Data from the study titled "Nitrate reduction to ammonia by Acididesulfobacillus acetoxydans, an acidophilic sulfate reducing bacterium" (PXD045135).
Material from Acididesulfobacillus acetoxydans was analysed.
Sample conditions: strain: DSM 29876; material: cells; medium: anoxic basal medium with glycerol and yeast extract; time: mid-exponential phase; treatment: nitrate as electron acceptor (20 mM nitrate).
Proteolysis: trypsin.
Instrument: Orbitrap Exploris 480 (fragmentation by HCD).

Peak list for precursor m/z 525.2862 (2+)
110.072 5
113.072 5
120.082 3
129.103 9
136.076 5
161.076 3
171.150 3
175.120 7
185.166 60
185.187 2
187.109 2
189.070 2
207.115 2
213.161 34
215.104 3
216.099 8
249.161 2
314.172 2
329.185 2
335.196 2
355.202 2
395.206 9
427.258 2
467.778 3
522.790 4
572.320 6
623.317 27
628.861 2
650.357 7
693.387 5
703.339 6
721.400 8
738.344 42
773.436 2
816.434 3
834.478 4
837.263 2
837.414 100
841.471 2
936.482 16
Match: IVVDVEGYR, highly likely, 90%
Precursor mass error: +2.4 ppm
Explained intensity: 74%
Observed mass: 1048.558 Da
Residues whose order the peaks leave open: V5-E6, G7-Y8
Peak assignments: immonium Y at 136.076, y1 at 175.120, a2 at 185.166, int. VD-CO at 187.109, b2 at 213.161, int. VD at 215.104, int. VVD at 314.172, y3 at 395.206, b4 at 427.258, y5 at 623.317, y6 at 738.344, y7 at 837.414, y8 at 936.482